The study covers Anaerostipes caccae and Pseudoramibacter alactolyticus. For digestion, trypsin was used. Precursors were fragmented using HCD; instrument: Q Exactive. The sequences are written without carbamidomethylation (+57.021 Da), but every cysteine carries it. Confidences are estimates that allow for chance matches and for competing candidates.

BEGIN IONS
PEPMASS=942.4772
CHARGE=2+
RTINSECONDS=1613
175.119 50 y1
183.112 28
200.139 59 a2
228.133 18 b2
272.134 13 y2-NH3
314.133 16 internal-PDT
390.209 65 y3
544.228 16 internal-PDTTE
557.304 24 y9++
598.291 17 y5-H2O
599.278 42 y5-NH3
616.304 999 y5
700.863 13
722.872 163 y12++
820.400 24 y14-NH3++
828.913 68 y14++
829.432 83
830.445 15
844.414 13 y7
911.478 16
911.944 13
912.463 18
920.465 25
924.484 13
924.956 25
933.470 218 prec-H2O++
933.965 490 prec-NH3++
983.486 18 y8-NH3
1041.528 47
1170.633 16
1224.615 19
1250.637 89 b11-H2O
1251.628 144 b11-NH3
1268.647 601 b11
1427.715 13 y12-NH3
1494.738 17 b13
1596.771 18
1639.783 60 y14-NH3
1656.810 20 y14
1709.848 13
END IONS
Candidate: QVPDTTEIRIDPETNR [strong]
Modified residues: none
Monoisotopic mass: 1882.9385 Da
Mass error: +0.7 ppm
Share of listed intensity explained: 90%
Source protein: Electron transfer flavoprotein small subunit (etfB, E6MI06)
Taxon: Pseudoramibacter alactolyticus
Residues whose order the peaks leave open: Q1-V2, P3-D4, T5-E7, I8-R9, I10-D11, P12-E13, T14-N15